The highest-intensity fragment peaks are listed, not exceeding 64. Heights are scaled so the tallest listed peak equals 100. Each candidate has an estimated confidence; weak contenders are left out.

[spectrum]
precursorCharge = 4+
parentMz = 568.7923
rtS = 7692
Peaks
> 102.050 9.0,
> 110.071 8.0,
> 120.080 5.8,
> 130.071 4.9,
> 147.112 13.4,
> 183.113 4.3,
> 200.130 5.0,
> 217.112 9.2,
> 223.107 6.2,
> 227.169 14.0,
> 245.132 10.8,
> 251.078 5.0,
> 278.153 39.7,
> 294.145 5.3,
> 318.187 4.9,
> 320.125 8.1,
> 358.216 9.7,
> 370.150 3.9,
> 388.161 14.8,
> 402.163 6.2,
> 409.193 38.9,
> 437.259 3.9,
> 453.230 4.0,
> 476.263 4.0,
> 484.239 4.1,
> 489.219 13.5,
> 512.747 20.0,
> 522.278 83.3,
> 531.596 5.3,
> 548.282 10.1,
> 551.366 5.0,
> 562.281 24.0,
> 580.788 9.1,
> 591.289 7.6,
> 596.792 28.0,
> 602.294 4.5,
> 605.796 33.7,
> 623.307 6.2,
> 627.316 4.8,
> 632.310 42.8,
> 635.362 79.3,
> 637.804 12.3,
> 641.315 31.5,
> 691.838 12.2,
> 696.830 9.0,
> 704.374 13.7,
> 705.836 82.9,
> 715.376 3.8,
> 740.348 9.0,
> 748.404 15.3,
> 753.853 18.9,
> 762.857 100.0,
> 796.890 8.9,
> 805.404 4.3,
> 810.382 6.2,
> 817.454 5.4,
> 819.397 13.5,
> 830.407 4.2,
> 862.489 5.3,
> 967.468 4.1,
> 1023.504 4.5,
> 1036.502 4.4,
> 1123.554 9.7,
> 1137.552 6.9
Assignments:
147.112 → y1
278.153 → y2
409.193 → y3
522.278 → y4
635.362 → y5
318.187 → y5++
862.489 → y7
388.161 → b3
602.294 → b5
715.376 → b6
830.407 → b7
967.468 → b8
484.239 → b8++
512.747 → b9++
1123.554 → b10
562.281 → b10++
605.796 → b11++
641.315 → b12++
705.836 → b13++
762.857 → b14++
819.397 → b15++
370.150 → b3-H2O
596.792 → b11-H2O++
632.310 → b12-H2O++
696.830 → b13-H2O++
753.853 → b14-H2O++
223.107 → a2
245.132 → int LM
358.216 → int ILM
402.163 → int SAEN
110.071 → imm H
Ranked matches:
* SYHTLIDHGVSAENIILMMK: confident, 99%
PTMs: none
Calculated monoisotopic mass: 2271.1392 Da
Precursor mass error: +0.4 ppm
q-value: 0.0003

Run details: This one is from Heligmosomoides polygyrus bakeri. L4 larvae collected 6 days post infection, cultured in vitro by sex; excretory-secretory proteins trypsin digested; LC-MS/MS on LTQ Orbitrap Elite (HCD); Mascot search against NCBInr Nematoda. Sample details: material: excretory-secretory products; time: L4 stage (6 days post infection). Protease: trypsin. Instrument | LTQ Orbitrap Elite.